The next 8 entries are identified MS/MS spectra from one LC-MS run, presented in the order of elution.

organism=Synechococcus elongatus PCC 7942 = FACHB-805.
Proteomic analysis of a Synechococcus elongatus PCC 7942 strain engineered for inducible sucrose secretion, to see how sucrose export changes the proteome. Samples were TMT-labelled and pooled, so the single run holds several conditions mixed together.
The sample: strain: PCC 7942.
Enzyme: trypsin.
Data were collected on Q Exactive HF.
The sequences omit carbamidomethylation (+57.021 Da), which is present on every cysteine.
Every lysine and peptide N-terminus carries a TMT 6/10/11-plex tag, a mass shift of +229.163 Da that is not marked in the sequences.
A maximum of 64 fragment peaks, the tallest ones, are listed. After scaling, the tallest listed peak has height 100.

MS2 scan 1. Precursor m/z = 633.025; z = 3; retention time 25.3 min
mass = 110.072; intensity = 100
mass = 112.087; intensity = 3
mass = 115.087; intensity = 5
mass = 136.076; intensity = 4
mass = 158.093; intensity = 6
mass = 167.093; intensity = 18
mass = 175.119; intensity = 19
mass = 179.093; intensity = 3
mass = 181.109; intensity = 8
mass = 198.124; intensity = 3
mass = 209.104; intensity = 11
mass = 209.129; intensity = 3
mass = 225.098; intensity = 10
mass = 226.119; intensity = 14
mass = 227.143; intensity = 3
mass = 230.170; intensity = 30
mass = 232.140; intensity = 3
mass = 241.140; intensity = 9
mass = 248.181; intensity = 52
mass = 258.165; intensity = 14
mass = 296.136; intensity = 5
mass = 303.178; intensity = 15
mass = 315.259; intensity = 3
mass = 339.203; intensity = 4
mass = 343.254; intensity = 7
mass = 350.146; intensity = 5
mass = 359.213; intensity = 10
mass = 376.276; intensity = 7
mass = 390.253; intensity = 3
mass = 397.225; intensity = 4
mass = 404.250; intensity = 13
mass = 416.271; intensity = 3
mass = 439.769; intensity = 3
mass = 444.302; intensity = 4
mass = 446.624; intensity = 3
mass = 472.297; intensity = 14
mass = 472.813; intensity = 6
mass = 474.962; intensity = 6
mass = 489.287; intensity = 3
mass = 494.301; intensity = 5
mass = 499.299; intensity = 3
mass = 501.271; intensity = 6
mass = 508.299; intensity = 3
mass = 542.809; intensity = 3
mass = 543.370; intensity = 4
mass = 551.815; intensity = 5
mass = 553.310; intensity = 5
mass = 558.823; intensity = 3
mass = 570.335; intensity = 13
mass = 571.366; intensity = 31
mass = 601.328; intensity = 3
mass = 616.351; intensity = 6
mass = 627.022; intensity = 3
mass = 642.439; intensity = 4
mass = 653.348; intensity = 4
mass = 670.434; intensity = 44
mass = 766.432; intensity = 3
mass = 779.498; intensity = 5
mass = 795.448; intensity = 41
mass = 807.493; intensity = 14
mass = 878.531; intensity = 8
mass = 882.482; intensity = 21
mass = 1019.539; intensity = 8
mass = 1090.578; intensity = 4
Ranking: {"ELVVHAHSPQPQIGR": "high, 99%"}
Mods: only the fixed ones; Formula: C81[13C]4H138N25[15N]O23; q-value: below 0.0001
Explained peaks:
- 110.07: immonium H
- 112.09: immonium R-NH3
- 158.09: y1-NH3
- 175.12: y1
- 181.11: int(HA-CO)
- 198.12: int(PQ-CO)
- 209.10: int(HA)
- 225.10: int(HS)
- 226.12: int(PQ)
- 230.17: whole tag
- 232.14: y2
- 296.14: int(AHS)
- 339.20: int(PQI)
- 359.21: b1
- 404.25: b5^2
- 439.77: b6^2
- 444.30: a2
- 472.30: b2
- 501.27: y9-H2O^2
- 508.30: b7^2
- 542.81: b8-H2O^2
- 543.37: a3
- 551.82: b8^2
- 553.31: y5-NH3
- 570.34: y5
- 571.37: b3
- 627.02: precursor-H2O^3
- 642.44: a4
- 670.43: b4
- 779.50: a5
- 795.45: y7
- 807.49: b5
- 878.53: b6
- 882.48: y8
- 1019.54: y9
- 1090.58: y10

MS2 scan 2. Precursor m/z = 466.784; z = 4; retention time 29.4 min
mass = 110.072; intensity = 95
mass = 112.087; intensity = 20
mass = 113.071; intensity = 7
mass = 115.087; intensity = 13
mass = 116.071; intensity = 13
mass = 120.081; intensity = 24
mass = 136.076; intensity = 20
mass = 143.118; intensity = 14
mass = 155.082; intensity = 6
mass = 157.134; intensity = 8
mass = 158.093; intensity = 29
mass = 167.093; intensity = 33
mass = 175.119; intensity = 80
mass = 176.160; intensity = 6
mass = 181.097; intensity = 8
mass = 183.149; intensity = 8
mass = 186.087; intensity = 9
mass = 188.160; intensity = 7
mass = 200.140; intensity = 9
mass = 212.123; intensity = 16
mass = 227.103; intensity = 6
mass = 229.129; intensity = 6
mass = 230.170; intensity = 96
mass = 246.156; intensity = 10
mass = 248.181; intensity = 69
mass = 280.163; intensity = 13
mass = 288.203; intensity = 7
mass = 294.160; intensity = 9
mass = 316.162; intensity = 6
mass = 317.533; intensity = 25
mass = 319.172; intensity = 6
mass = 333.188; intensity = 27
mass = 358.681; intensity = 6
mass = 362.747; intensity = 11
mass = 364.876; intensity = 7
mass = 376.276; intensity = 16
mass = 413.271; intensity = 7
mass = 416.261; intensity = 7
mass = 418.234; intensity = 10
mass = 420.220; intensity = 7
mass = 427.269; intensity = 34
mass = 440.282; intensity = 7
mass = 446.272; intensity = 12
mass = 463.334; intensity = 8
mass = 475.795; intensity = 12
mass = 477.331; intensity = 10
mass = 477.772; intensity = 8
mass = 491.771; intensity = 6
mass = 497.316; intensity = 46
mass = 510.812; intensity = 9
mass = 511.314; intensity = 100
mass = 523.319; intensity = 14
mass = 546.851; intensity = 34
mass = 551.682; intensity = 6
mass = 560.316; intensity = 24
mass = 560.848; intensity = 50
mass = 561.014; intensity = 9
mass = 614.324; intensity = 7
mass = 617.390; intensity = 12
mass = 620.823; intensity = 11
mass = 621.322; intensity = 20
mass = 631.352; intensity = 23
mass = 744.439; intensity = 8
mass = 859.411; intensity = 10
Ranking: {"HKEPAVLANISAR": "high, 99%"}
Mods: only the fixed ones; Formula: C77[13C]8H144N22[15N]2O22; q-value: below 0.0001
Explained peaks:
- 110.07: immonium H
- 112.09: immonium R-NH3
- 158.09: y1-NH3
- 175.12: y1
- 186.09: int(AN)
- 227.10: int(EP)
- 229.13: y2-NH3
- 230.17: whole tag
- 246.16: y2
- 316.16: y3-NH3
- 317.53: b4^3
- 333.19: y3
- 362.75: b2^2
- 427.27: b3^2
- 446.27: y4
- 475.80: b4^2
- 511.31: b5^2
- 560.32: y5
- 560.85: b6^2
- 614.32: y6-NH3
- 617.39: b7^2
- 631.35: y6
- 744.44: y7

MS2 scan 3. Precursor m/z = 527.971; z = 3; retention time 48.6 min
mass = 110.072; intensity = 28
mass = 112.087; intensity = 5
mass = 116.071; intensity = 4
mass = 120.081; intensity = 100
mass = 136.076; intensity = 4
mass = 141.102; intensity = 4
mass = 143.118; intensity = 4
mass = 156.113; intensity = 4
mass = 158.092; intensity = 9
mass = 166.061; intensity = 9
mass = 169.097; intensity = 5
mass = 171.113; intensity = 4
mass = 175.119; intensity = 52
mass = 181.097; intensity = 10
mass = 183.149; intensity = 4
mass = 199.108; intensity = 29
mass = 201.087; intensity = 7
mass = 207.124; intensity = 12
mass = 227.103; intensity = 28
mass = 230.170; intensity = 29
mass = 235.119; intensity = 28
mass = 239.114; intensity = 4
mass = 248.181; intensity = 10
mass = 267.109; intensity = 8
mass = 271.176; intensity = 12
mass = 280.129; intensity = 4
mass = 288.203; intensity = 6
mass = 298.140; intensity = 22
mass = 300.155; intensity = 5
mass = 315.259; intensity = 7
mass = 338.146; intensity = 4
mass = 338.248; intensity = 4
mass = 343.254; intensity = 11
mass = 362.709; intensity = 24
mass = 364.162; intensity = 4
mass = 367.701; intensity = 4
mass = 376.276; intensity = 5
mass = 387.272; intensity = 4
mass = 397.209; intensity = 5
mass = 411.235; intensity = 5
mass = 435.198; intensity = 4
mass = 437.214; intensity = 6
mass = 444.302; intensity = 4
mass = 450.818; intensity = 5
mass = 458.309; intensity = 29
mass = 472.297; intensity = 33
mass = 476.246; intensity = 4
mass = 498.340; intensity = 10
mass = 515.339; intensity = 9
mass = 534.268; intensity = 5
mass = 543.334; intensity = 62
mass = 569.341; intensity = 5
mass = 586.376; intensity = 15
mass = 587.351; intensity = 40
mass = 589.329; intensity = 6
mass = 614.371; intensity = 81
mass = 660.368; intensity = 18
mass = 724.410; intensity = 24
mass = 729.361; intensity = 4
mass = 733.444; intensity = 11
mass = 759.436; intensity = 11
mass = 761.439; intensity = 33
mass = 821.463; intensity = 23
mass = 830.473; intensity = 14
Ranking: {"LEAAFPHEAVIR": "high, 99%"}
Mods: only the fixed ones; Formula: C70[13C]4H117N18[15N]O19; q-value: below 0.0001
Explained peaks:
- 110.07: immonium H
- 112.09: immonium R-NH3
- 120.08: immonium F
- 143.12: int(AV-CO)
- 158.09: y1-NH3
- 171.11: int(AV)
- 175.12: y1
- 201.09: int(EA)
- 207.12: int(PH-CO)
- 230.17: whole tag
- 235.12: int(PH)
- 239.11: int(HE-CO)
- 267.11: int(HE)
- 271.18: y2-NH3
- 288.20: y2
- 300.16: int(EAV)
- 315.26: a1
- 338.15: int(HEA)
- 343.25: b1
- 362.71: y6^2
- 364.16: int(PHE)
- 387.27: y3
- 411.24: y7^2
- 435.20: int(PHEA)
- 437.21: int(HEAV)
- 444.30: a2
- 458.31: y4
- 472.30: b2
- 515.34: a3
- 534.27: int(PHEAV)
- 543.33: b3
- 569.34: y5-H2O
- 586.38: a4
- 587.35: y5
- 614.37: b4
- 724.41: y6
- 733.44: a5
- 761.44: b5
- 821.46: y7

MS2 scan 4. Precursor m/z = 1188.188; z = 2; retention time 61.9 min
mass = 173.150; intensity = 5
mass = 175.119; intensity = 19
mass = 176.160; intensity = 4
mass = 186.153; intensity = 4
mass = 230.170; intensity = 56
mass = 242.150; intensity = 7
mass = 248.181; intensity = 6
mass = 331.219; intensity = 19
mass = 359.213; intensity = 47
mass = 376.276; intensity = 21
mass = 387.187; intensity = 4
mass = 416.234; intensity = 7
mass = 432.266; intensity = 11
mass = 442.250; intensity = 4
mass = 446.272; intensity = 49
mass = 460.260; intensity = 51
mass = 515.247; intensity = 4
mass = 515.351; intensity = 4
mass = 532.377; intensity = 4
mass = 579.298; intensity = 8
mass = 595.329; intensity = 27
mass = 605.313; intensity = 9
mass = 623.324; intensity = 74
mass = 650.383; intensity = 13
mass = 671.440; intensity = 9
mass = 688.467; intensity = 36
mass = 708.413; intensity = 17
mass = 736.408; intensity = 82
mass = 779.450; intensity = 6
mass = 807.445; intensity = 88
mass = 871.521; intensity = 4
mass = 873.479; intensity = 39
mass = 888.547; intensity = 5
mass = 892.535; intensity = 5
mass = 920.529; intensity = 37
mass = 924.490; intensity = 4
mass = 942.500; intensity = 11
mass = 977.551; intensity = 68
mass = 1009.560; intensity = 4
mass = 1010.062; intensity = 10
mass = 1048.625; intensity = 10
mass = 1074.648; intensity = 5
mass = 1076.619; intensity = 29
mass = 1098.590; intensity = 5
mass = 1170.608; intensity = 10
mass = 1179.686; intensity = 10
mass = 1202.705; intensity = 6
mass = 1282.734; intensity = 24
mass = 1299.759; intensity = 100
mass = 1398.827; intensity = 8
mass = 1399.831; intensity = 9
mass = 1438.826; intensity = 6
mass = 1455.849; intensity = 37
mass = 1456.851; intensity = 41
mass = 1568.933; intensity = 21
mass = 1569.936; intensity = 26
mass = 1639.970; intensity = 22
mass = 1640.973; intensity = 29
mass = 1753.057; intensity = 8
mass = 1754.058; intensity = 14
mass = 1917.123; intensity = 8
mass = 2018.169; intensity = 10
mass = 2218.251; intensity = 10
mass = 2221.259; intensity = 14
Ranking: {"ETYLALGVPGASVAEGVRK": "high, 99%"}
Mods: only the fixed ones; Formula: C101[13C]8H181N25[15N]2O31; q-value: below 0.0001
Explained peaks:
- 230.17: whole tag
- 242.15: int(ALG)
- 331.22: a1
- 359.21: b1
- 376.28: y1
- 387.19: int(SVAE)
- 432.27: a2
- 442.25: b2-H2O
- 460.26: b2
- 515.35: y2-NH3
- 532.38: y2
- 595.33: a3
- 605.31: b3-H2O
- 623.32: b3
- 650.38: y11^2
- 671.44: y4-NH3
- 688.47: y4
- 708.41: a4
- 736.41: b4
- 779.45: a5
- 807.45: b5
- 871.52: y6-NH3
- 888.55: y6
- 892.54: a6
- 920.53: b6
- 977.55: b7
- 1048.63: a8
- 1074.65: y8
- 1076.62: b8
- 1179.69: precursor-NH3^2
- 1202.71: y10
- 1282.73: y11-NH3
- 1299.76: y11
- 1398.83: y12
- 1399.83: y12 13C
- 1438.83: y13-NH3
- 1455.85: y13
- 1456.85: y13 13C
- 1568.93: y14
- 1569.94: y14 13C
- 1639.97: y15
- 1640.97: y15 13C
- 1753.06: y16
- 1754.06: y16 13C

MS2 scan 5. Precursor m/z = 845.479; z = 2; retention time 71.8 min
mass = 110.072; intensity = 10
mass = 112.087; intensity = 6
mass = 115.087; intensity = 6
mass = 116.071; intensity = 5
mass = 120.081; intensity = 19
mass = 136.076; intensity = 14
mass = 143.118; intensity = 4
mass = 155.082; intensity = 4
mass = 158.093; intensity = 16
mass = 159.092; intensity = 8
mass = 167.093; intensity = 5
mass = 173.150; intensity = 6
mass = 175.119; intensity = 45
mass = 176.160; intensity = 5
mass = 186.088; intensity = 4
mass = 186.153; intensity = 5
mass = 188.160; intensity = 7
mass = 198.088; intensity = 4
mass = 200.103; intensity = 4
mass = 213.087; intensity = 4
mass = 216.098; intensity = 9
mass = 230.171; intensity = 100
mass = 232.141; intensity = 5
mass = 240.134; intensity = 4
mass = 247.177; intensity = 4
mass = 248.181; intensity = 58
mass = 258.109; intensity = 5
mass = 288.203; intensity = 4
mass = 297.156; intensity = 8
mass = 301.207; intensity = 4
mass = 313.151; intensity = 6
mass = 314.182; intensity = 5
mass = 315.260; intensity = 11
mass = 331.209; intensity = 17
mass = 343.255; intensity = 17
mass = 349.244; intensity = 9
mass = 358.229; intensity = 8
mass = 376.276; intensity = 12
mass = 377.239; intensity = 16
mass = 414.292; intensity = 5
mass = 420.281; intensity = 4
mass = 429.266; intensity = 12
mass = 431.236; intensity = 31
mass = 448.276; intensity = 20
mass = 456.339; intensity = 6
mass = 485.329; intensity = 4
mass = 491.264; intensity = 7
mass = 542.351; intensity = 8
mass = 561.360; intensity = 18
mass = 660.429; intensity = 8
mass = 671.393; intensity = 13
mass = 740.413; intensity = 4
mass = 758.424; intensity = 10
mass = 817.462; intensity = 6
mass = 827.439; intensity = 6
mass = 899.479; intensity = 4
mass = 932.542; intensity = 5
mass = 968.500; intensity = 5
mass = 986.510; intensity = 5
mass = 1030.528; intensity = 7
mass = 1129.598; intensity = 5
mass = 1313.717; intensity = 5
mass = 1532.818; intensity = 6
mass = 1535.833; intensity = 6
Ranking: {"FALVTGNVLDAQGR": "high, 99%"}
Mods: only the fixed ones; Formula: C72[13C]4H125N20[15N]O22; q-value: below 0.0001
Explained peaks:
- 112.09: immonium R-NH3
- 120.08: immonium F
- 158.09: y1-NH3
- 175.12: y1
- 230.17: whole tag
- 232.14: y2
- 349.24: a1
- 377.24: b1
- 420.28: a2
- 431.24: y4
- 448.28: b2
- 561.36: b3
- 660.43: b4
- 932.54: b7
- 1030.53: y10
- 1129.60: y11
- 1313.72: y13

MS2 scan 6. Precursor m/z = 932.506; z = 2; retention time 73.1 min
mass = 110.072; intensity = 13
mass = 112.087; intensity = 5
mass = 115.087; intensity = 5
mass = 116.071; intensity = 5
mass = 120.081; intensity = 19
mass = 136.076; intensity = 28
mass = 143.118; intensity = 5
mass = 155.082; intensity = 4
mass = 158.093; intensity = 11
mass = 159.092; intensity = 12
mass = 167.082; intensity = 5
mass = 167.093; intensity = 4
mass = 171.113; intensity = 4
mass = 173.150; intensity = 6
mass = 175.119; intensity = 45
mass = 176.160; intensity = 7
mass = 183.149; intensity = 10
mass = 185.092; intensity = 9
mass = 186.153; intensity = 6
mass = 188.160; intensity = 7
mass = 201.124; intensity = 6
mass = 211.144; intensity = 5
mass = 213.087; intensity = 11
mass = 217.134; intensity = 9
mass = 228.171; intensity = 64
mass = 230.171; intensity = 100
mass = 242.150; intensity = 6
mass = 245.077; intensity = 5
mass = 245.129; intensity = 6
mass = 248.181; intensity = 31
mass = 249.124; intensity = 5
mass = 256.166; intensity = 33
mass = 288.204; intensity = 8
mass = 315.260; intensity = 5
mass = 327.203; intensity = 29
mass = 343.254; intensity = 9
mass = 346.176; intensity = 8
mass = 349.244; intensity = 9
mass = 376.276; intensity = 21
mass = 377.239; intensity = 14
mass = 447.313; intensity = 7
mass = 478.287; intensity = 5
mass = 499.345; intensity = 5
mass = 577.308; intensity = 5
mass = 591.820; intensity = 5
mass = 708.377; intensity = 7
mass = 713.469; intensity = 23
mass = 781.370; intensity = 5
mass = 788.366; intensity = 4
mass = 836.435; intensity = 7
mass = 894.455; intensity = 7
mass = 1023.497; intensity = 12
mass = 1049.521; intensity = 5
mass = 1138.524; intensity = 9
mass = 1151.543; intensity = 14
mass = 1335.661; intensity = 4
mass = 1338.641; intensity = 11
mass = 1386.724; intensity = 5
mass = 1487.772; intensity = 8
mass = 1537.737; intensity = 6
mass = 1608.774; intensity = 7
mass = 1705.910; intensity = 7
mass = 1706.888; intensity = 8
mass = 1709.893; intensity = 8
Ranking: {"FTTEQAEDLAIQLR": "high, 99%"}
Mods: only the fixed ones; Formula: C79[13C]4H135N20[15N]O27; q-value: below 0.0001
Explained peaks:
- 112.09: immonium R-NH3
- 120.08: immonium F
- 158.09: y1-NH3
- 175.12: y1
- 230.17: whole tag
- 288.20: y2
- 349.24: a1
- 377.24: b1
- 478.29: b2
- 708.38: b4
- 713.47: y6
- 836.44: b5
- 1151.54: b8
- 1335.66: b10
- 1386.72: y12
- 1487.77: y13

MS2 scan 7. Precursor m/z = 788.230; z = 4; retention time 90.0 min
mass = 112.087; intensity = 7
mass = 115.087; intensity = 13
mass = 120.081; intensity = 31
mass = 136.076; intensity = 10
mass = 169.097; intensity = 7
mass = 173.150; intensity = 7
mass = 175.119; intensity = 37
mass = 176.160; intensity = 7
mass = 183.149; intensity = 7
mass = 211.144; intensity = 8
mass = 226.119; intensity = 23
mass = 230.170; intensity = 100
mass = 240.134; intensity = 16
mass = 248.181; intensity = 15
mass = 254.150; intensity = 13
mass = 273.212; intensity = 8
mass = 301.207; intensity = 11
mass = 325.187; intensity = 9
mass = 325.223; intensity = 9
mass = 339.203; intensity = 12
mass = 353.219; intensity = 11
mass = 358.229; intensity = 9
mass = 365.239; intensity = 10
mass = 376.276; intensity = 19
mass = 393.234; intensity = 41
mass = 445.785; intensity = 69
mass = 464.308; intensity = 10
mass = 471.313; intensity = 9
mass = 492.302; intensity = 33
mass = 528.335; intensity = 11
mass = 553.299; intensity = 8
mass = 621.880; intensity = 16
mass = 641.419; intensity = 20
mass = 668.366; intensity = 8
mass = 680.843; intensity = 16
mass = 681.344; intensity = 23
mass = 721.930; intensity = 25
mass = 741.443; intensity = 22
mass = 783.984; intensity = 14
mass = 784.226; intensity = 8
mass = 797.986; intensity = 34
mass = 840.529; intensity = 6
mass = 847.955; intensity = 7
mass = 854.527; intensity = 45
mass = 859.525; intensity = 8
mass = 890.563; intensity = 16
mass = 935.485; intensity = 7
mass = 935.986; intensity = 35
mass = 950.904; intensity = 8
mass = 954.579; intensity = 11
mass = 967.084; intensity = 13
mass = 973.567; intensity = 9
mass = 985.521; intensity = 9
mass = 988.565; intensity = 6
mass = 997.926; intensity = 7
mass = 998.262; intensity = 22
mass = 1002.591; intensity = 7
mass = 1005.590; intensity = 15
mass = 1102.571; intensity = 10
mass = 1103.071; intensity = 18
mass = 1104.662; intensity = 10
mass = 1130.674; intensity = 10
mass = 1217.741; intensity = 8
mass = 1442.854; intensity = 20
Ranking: {"AGLGLFANLRPAAILPQLVDASSLKR": "high, 99%"}
Mods: only the fixed ones; Formula: C138[13C]8H247N37[15N]2O37; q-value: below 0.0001
Explained peaks:
- 112.09: immonium R-NH3
- 120.08: immonium F
- 169.10: int(PA)
- 175.12: y1
- 183.15: int(LP-CO)
- 211.14: int(LP)
- 226.12: int(PQ)
- 230.17: whole tag
- 240.13: int(PAA)
- 273.21: a1
- 301.21: b1
- 339.20: int(LPQ)
- 353.22: int(PAAI)
- 358.23: b2
- 445.79: y6^2
- 471.31: b3
- 528.34: b4
- 553.30: int(PQLVD)
- 621.88: b10^2
- 641.42: b5
- 721.93: y11^2
- 741.44: b13^2
- 797.99: b14^2
- 854.53: b15^2
- 859.53: b7
- 890.56: y6
- 954.58: y16^2
- 967.08: b17^2
- 973.57: b8
- 988.57: y7-NH3
- 1005.59: y7
- 1104.66: y8
- 1130.67: b20^2
- 1217.74: y9
- 1442.85: y11

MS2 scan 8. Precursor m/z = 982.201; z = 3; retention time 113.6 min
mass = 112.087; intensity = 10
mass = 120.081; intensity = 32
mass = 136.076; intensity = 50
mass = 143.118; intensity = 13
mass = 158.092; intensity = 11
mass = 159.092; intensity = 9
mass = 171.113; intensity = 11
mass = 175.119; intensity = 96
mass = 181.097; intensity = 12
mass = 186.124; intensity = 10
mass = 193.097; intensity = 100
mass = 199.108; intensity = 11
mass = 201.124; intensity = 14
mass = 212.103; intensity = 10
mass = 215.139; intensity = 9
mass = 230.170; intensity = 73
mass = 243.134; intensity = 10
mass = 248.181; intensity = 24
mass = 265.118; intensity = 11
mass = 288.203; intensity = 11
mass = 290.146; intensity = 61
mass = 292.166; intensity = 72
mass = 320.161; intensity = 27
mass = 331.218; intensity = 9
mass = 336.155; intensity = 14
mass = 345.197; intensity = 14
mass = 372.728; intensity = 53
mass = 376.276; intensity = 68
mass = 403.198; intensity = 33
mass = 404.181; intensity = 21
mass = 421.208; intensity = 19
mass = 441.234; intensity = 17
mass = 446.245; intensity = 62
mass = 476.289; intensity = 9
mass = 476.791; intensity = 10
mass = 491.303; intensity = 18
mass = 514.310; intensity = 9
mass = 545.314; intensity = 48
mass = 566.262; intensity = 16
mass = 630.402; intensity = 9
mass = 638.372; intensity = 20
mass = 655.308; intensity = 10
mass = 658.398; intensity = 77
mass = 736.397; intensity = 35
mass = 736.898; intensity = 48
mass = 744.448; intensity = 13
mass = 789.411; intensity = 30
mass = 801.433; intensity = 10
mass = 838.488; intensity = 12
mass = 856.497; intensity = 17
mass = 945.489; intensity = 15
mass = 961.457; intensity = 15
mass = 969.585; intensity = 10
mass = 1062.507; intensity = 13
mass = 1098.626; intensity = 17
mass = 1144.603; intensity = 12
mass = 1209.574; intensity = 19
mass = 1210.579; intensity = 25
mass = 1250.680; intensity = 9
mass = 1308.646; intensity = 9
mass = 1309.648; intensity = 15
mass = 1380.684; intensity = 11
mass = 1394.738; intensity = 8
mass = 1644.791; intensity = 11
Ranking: {"TDVLPTIELFDGIAEELDNVSLRR": "fairly high, 90%"}
Mods: only the fixed ones; Formula: C127[13C]4H215N32[15N]O43; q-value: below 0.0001
Explained peaks:
- 112.09: immonium R-NH3
- 120.08: immonium F
- 158.09: y1-NH3
- 175.12: y1
- 230.17: whole tag
- 331.22: b1
- 372.73: y6^2
- 441.23: int(PTIE)
- 446.25: b2
- 514.31: y4-NH3
- 545.31: b3
- 630.40: y5
- 658.40: b4
- 736.40: y13^2
- 736.90: y13^2 13C
- 744.45: y6
- 838.49: b6-H2O
- 856.50: b6
- 969.59: b7
- 1098.63: b8